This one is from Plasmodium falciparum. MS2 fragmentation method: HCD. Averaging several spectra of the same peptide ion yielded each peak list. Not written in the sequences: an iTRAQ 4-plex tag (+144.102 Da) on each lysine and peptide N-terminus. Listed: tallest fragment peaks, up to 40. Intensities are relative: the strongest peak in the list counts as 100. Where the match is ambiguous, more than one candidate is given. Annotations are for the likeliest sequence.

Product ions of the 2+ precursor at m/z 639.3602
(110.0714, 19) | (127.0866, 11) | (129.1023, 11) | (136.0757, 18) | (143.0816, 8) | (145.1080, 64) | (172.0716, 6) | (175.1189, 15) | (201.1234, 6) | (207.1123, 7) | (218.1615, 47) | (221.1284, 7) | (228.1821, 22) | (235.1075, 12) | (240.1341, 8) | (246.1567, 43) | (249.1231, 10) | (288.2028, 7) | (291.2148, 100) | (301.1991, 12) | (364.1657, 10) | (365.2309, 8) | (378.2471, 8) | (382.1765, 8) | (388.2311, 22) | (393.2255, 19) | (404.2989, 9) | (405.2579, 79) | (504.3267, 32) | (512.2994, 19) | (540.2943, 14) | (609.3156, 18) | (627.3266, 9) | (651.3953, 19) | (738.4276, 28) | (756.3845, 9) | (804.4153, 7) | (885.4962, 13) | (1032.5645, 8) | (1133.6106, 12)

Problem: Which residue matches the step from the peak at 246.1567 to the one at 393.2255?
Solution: Measured gap 147.0688 versus residue mass 147.0684: a match to phenylalanine (F).

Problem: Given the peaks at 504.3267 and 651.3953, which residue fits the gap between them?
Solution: That is a gap of 147.0686, so it matches phenylalanine (F) (residue mass 147.0684).

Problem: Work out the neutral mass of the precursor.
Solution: Neutral mass: 1276.706 Da; formula: (m/z − 1.00728) × 2.

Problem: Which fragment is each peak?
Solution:
- 291.2148: y1 +K
- 405.2579: y2 +N
- 504.3267: y3 +V
- 651.3953: y4 +F
- 738.4276: y5 +S
- 885.4962: y6 +F
- 1032.5645: y7 +F
- 246.1567: b1 +T
- 393.2255: b2 +F
- 540.2943: b3 +F
- 627.3266: b4 +S
- 388.2311: y2-NH3
- 609.3156: b4-H2O
- 756.3845: b5-H2O
- 218.1615: a1
- 365.2309: a2
- 512.2994: a3
- 207.1123: int FS-CO
- 235.1075: int FS
- 364.1657: int FFS-H2O
- 382.1765: int FFS
- 145.1080: whole tag

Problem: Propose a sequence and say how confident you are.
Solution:
* TFFSFVNK, high, 99%

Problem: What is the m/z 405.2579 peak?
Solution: Assignment for m/z 405.2579: y2, i.e. the last 2 residues (NK), charge 1+.

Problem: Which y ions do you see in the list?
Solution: y1, y2, y3, y4, y5, y6 and y7.

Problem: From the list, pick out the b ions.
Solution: b1, b2, b3 and b4.